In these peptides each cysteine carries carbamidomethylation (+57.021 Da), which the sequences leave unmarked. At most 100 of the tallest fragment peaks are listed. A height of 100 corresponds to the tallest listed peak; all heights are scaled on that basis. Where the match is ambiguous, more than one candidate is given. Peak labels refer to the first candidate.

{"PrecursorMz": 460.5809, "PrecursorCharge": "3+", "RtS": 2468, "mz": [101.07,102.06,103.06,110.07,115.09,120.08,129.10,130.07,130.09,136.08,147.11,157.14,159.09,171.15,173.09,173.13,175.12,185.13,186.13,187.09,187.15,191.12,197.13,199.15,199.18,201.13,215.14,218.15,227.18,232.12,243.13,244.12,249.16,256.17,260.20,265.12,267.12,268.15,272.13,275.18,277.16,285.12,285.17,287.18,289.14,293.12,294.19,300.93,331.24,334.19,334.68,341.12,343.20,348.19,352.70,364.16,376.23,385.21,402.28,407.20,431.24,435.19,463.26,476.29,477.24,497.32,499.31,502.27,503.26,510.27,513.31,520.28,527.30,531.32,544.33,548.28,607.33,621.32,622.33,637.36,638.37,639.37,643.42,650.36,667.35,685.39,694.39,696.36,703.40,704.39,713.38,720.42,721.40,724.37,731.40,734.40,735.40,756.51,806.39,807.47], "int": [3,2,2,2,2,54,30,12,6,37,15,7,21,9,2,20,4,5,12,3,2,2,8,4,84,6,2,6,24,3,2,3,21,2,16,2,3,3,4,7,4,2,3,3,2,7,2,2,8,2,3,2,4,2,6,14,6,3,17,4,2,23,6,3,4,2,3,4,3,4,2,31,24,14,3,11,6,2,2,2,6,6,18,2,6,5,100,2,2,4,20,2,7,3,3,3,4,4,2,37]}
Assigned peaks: 218.15 [y2], 275.18 [y3], 376.23 [y4], 463.26 [y5], 520.28 [y6], 667.35 [y7], 548.28 [y10++], 285.17 [b2], 527.30 [b4], 713.38 [b5], 201.13 [y2-NH3], 502.27 [y6-H2O], 268.15 [b2-NH3], 191.12 [b3-NH3++], 510.27 [b4-NH3], 696.36 [b5-NH3], 348.19 [b5-H2O++], 101.07 [a1], 499.31 [a4], 685.39 [a5], 287.18 [int(TGK)], 102.06 [imm(E)], 120.08 [imm(F)], 159.09 [imm(W)]
Best candidate: QRIEWFGSTGKA [99%]
Mods: none
Molecular formula: C62H94N18O18
Calculated monoisotopic mass: 1378.6993 Da
Error: +15.6 ppm
Matched intensity: 25%
Bonds covered: 8 of 11
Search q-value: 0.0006
Neutral mass: 1378.721 Da

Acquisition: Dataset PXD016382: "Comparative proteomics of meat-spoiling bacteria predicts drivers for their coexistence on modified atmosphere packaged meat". Sample details: material: bacterial cells; medium: meat simulation medium; time: exponential growth phase. The proteins had been digested by trypsin. The instrument in this experiment was Q Exactive HF-X; ions were fragmented by HCD.